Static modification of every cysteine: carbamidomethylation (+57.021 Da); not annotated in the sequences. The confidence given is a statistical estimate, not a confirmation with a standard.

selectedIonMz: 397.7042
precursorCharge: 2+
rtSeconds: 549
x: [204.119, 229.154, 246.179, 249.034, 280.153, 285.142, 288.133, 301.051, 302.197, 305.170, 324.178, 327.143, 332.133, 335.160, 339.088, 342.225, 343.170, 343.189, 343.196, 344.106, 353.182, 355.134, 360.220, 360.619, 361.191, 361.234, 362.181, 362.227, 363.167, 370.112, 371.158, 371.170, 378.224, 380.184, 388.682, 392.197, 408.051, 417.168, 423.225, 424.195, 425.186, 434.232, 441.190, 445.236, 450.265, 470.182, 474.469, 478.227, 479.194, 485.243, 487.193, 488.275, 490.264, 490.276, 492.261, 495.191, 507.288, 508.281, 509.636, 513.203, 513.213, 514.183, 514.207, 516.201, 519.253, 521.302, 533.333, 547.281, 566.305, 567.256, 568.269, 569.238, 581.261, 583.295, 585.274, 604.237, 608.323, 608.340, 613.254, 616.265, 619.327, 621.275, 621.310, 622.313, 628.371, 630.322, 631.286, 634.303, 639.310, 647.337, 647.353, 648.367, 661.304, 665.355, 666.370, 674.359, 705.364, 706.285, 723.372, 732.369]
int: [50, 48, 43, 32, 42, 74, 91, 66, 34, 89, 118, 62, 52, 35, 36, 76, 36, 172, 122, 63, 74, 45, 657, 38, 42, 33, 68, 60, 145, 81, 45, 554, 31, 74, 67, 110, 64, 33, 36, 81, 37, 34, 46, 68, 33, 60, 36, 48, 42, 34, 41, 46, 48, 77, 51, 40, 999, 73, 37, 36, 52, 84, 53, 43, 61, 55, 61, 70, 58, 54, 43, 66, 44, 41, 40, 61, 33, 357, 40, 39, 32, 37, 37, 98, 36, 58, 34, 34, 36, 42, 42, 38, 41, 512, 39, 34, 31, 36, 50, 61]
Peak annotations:
ion	m/z
y2+ +VK	246.18
y3+ +N	360.22
y4+ +F	507.29
y5+ +T	608.34
y6+ +G	665.36
y2-NH3+	229.15
y3-NH3+	343.20
y4-NH3+	490.26
y6-H2O++	324.18
Hits:
#1 EGTFNVK - almost certain, 99%
Chemical formula: C35H55N9O12 | Precursor mass error: -4.0 ppm | Share of listed intensity explained: 35% | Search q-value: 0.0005 | Protein: TonB-dependent receptor (CC_0983, Q9A9J7) | Protein positions: 358-364 | Species: Caulobacter vibrioides | Observed mass: 793.394 Da

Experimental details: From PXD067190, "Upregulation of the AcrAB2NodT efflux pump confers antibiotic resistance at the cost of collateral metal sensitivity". Derived from Caulobacter vibrioides. Experimental condition: material: whole cells (total protein fraction). The proteins underwent trypsin digestion. The instrument in this experiment was timsTOF Pro.